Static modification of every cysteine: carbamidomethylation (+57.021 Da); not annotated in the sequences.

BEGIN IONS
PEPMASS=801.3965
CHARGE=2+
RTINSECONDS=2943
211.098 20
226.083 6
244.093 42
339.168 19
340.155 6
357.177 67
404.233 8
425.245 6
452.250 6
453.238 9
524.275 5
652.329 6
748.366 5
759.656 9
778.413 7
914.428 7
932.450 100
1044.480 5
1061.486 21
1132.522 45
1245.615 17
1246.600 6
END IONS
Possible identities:
- QDLIAEPSGASEWAK (prob. 99%)
Modified residues: none; Theoretical neutral mass: 1600.7733 Da; Precursor error: +3.2 ppm; Matched intensity: 89%; Backbone bonds with an ion: 7 of 14; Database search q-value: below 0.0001; Precursor neutral mass: 1600.778 Da; Order not shown by the fragments: Q1-D2, P7-S8, G9-E12, W13-K15
Matched peaks: 932.450 -> y9, 357.177 -> b3, 1132.522 -> y11, 244.093 -> b2, 1061.486 -> y10, 339.168 -> b3-H2O, 1245.615 -> y12, 453.238 -> b4-NH3, 404.233 -> y3, 914.428 -> y9-H2O, 452.250 -> b4-H2O, 652.329 -> b6-H2O, 226.083 -> b2-H2O, 340.155 -> b3-NH3, 1044.480 -> y10-NH3, 748.366 -> y7, 524.275 -> b5-NH3

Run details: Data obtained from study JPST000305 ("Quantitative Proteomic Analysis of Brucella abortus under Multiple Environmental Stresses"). Sampled organism(s): Brucella abortus. Conditions of this sample: strain: 104-M; material: cells. Digestion: trypsin. Mass spectrometer used: Q Exactive.